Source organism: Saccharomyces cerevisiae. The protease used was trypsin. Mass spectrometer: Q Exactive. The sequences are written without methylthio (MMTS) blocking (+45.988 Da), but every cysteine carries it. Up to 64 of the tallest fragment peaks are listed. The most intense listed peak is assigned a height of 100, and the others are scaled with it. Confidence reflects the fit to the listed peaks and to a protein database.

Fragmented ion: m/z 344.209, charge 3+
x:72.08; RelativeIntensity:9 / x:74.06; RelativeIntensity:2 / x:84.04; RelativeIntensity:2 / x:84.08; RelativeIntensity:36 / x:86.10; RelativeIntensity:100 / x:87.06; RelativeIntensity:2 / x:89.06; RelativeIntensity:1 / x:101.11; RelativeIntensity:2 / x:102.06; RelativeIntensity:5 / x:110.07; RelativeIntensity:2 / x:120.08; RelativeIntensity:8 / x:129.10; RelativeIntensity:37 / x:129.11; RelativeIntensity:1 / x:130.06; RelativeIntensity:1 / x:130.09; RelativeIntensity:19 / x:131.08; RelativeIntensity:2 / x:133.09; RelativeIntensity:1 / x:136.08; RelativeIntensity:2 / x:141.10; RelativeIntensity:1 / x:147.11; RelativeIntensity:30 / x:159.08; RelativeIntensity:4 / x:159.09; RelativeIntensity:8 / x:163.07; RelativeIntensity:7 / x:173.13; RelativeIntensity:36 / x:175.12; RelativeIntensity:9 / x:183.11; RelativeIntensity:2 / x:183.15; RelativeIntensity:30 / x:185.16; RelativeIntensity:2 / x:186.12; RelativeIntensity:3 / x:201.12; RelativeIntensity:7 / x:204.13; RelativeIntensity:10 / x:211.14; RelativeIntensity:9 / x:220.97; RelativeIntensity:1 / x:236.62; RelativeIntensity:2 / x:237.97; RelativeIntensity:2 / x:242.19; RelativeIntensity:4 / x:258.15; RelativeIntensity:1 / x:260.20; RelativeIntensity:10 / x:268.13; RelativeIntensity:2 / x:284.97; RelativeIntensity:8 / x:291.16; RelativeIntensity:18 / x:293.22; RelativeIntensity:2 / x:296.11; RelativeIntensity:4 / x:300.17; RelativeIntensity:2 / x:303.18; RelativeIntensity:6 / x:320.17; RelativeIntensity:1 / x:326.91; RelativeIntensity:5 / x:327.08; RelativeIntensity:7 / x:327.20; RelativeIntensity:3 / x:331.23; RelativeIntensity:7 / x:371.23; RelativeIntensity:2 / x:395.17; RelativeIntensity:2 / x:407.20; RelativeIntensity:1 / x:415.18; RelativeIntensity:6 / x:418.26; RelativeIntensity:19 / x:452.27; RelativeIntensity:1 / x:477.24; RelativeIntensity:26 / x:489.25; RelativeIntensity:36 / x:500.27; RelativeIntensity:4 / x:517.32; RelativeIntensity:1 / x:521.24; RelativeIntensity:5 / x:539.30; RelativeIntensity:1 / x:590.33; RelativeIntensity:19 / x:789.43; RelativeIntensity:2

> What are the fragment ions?
- 147.11: y1
- 74.06: y1^2+
- 260.20: y2
- 331.23: y3
- 418.26: y4
- 789.43: y7
- 242.19: b2
- 371.23: b3
- 500.27: b4
- 129.10: y1-18
- 130.09: y1-17
- 201.12: y4-17^2+
- 84.04: E-18 immonium
- 84.08: K-17 immonium
- 86.10: L/I immonium
- 101.11: K immonium
- 102.06: E immonium

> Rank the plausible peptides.
#1 IKEELSALK | 0.99

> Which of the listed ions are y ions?
y1, y2, y3, y4 and y7.